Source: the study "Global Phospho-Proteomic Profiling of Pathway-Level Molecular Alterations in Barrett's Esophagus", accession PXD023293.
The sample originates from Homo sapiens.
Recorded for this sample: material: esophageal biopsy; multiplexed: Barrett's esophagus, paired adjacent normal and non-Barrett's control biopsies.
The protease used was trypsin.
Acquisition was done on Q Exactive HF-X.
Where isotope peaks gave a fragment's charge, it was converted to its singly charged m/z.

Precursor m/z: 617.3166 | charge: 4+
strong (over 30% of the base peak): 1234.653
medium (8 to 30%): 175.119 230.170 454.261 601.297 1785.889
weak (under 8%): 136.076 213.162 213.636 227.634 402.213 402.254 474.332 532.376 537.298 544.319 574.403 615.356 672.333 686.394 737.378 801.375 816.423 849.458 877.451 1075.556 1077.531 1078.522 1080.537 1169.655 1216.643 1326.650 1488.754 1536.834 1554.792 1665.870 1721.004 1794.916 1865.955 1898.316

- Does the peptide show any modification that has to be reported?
  Yes. Present: a TMT 6/10/11-plex tag on the N-terminus, oxidation on M3 and a TMT 6/10/11-plex tag on K8.

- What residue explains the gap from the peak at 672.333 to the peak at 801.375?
  Gap 129.042: glutamate (E), residue mass 129.043.

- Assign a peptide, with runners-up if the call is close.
  [TMT6plex]-SHM[Oxidation]AEESK[TMT6plex]NEYAAQLQR
Certainty: 99%

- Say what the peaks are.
  136.08 [immonium Y], 175.12 [y1+], 227.63 [b2++], 230.17 [intact tag], 454.26 [b2+], 537.30 [b3-CH4SO+], 544.32 [y4+], 601.30 [b3+], 615.36 [y5+], 672.33 [b4+], 686.39 [y6+], 737.38 [b5-CH4SO+], 801.38 [b5+], 849.46 [y7+], 1488.75 [b9+], 1536.83 [y11+], 1665.87 [y12+], 1794.92 [y13+], 1865.96 [y14+]